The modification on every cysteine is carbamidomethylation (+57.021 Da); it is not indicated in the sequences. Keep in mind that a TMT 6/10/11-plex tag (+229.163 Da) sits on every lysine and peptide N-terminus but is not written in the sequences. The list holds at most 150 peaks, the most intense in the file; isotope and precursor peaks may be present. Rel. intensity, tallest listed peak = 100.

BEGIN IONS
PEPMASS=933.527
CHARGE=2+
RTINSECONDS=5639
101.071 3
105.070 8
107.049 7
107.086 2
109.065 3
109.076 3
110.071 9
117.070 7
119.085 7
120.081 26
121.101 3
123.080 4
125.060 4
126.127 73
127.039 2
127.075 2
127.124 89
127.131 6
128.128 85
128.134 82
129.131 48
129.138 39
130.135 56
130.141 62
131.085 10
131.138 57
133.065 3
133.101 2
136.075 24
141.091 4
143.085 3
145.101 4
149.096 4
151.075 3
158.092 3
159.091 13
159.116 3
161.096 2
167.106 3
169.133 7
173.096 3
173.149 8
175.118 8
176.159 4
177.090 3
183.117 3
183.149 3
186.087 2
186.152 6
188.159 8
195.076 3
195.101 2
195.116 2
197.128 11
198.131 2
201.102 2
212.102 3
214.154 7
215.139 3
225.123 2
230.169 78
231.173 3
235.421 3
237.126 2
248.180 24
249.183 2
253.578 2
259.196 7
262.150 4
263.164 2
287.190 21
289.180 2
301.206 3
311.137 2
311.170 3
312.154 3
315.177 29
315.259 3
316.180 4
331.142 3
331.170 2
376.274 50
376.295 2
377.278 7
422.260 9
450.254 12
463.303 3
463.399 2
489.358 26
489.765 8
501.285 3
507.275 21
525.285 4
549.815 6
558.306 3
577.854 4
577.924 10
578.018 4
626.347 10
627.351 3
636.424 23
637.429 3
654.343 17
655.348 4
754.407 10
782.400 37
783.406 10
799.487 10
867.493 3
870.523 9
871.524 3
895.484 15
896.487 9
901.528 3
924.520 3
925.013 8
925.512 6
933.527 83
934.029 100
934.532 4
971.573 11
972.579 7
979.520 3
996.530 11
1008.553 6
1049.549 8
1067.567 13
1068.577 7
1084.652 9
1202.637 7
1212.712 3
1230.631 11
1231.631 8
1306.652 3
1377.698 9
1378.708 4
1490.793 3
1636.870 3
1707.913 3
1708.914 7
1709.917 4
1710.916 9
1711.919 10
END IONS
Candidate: GYGFQITAYFLK - confident, 99%
Modified residues: only the fixed ones | Elemental formula: C86[13C]8H138N16[15N]2O21 | Matched intensity: 78% | Cleavages seen: 11 of 11 | Source protein: Protein SLX4IP (Slx4ip, Q9D7Y9) | Protein's organism: Mus musculus | Precursor neutral mass: 1865.039 Da | Stretches of unproven order: none
Peak annotations: y_1 376.274 | y_2 489.358 | y_3 636.424 | y_4 799.487 | y_5 870.523 | y_6 971.573 | y_7 1084.652 | y_8 1212.712 | b_1 287.190 | b_2 450.254 | b_3 507.275 | b_4 654.343 | b_5 782.400 | b_6 895.484 | b_7 996.530 | b_8 1067.567 | b_9 1230.631 | b_10 1377.698 | b_11 1490.793 | b_8-H2O 1049.549 | a_1 259.196 | a_2 422.260 | a_4 626.347 | a_5 754.407 | a_6 867.493 | a_9 1202.637 | parent-H2O^2 924.520 | parent-NH3^2 925.013 | parent^2 933.527 | IT-H2O internal 197.128 | IT internal 215.139 | YF internal 311.137 | imm. Q 101.071 | imm. F 120.081 | imm. Y 136.075 | tag ion 230.169 | tag reporter 126.127 | tag reporter 127.124 | tag reporter 127.131 | tag reporter 128.128 | tag reporter 128.134 | tag reporter 129.131 | tag reporter 129.138 | tag reporter 130.135 | tag reporter 130.141 | tag reporter 131.138 | IT-H2O internal isotope 198.131 | tag ion isotope 231.173 | y_1 isotope 377.278 | a_4 isotope 627.351 | y_3 isotope 637.429 | b_4 isotope 655.348 | b_5 isotope 783.406 | y_5 isotope 871.524 | b_6 isotope 896.487 | parent-NH3^2 isotope 925.512 | parent^2 isotope 934.029 | parent^2 2nd isotope 934.532 | y_6 isotope 972.579 | b_8 isotope 1068.577 | b_9 isotope 1231.631 | b_10 isotope 1378.708

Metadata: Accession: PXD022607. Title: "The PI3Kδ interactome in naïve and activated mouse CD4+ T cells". Sample species: Mus musculus. Experimental condition: material: CD4+ T cell blasts; extract: streptavidin affinity purification; mixed: p110δ-AviTag vs control pull-down, unstimulated vs TCR-stimulated. Proteins were proteolysed with trypsin. Instrument: Q Exactive Plus; fragmentation: HCD.